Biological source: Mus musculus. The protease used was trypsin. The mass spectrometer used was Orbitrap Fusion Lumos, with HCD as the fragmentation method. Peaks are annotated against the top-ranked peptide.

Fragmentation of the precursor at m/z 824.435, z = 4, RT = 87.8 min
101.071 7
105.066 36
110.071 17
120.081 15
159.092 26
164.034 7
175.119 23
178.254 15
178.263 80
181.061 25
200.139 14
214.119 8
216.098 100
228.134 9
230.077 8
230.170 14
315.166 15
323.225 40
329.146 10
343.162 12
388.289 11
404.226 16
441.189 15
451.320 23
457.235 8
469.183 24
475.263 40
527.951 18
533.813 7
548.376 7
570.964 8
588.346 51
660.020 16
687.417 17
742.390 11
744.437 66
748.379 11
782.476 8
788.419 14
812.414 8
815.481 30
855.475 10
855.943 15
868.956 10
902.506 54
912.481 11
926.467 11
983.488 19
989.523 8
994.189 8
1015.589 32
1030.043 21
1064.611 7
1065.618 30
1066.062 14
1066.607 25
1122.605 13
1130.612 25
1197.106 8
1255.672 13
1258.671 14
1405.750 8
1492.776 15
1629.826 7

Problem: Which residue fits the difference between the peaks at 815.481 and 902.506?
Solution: A difference of 87.025 is observed; it matches serine (S), residue mass 87.032.

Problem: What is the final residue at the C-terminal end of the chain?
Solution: It is arginine (R).

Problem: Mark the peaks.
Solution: 101.07 (Imm-Q); 110.07 (Imm-H); 120.08 (Imm-F); 175.12 (y1+); 216.10 (internal SAG); 228.13 (internal AGV); 315.17 (internal SAGV); 329.15 (internal VND); 343.16 (internal NDL); 404.23 (y3+); 475.26 (y4+); 588.35 (y5+); 687.42 (y6+); 744.44 (y7+); 815.48 (y8+); 902.51 (y9+); 1015.59 (y10+); 1130.61 (y11+); 1197.11 (b19++); 1258.67 (y12+); 1405.75 (y13+); 1492.78 (y14+); 1629.83 (y15+)

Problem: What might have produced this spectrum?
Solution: [+304.2071]-SQVNDLQATFSGIHSFQDLSAGVLAQTR
Confidence in the match: 99%

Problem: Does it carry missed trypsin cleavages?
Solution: Missed sites: 0.

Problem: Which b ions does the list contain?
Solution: b19.

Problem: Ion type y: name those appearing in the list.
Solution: y1, y3, y4, y5, y6, y7, y8, y9, y10, y11, y12, y13, y14 and y15.

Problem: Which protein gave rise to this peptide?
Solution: Perilipin-3 (Plin3, Q9DBG5), residues 368 to 395.